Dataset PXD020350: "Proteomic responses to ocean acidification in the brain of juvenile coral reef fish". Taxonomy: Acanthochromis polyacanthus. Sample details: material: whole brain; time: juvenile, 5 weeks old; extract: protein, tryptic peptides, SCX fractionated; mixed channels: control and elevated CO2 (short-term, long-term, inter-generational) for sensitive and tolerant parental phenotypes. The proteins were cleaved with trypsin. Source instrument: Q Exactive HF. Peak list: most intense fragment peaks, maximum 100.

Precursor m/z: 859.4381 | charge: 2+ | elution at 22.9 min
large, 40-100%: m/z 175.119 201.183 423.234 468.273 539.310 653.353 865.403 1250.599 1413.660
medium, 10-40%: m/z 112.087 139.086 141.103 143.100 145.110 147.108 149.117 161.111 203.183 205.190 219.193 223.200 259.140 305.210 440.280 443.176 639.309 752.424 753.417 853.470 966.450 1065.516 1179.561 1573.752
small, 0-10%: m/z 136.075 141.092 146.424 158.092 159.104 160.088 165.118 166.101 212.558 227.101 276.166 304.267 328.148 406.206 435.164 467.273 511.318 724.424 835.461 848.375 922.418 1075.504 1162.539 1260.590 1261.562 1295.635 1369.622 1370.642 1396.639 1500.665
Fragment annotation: 175.119 (y1), 276.166 (y2), 423.234 (y3), 639.309 (y5), 865.403 (y7), 966.450 (y8), 1065.516 (y9), 1179.561 (y10), 1250.599 (y11), 468.273 (b1), 539.310 (b2), 653.353 (b3), 752.424 (b4), 853.470 (b5), 1295.635 (b9), 158.092 (y1-NH3), 259.140 (y2-NH3), 406.206 (y3-NH3), 848.375 (y7-NH3), 1162.539 (y10-NH3), 835.461 (b5-H2O), 440.280 (a1), 511.318 (a2), 724.424 (a4), 227.101 (int. PE), 328.148 (int. TPE), 443.176 (int. PETD), 112.087 (imm R-NH3), 136.075 (imm Y), 305.210 (whole tag)
Likeliest peptide: [iTRAQ8plex]-YANVTPETDFTR (confidence 99%)
Molecular formula: C69[13C]7H116N19[15N]O25
Intensity explained: 57%
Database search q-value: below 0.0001
Taxon: Acanthochromis polyacanthus
Neutral mass: 1716.862 Da
Order not shown by the fragments: P6-E7, T8-D9